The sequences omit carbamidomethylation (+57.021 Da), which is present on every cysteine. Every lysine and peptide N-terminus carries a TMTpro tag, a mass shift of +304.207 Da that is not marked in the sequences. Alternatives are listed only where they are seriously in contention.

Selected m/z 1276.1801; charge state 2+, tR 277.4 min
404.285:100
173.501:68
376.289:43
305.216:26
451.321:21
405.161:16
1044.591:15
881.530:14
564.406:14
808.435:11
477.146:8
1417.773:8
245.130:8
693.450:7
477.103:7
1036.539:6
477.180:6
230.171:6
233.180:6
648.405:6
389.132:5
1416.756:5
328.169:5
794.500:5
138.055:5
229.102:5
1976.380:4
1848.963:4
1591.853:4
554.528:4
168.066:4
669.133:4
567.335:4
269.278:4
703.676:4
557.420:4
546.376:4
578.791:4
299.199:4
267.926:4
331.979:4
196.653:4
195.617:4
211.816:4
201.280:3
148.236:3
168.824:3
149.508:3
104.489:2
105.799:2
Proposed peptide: VPFCPMVGSEVYSTEIK (0.99)
Chemical formula: C103[13C]14H185N21[15N]4O33S2 | Calculated mass: 2550.3359 Da | Matched intensity: 61% | Cleavages seen: 11 of 16 | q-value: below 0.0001 | Source protein: RuvB-like 1 (Ruvbl1, P60122) | Observed mass: 2550.346 Da | Residues the ladder does not order: P2-F3, P5-M6, G8-V11
Matched peaks: 404.285 -> b1 | 376.289 -> a1 | 305.216 -> intact tag | 451.321 -> y1 | 405.161 -> int PFC | 1044.591 -> y6 | 881.530 -> y5 | 564.406 -> y2 | 808.435 -> b4 | 245.130 -> int PF | 693.450 -> y3 | 1036.539 -> b6 | 648.405 -> b3 | 389.132 -> int CPM | 1416.756 -> y10 | 328.169 -> int PMV | 794.500 -> y4 | 229.102 -> int PM

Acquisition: The specimen is from Mus musculus. The digesting enzyme was trypsin. Data were collected with HCD fragmentation on Orbitrap Fusion.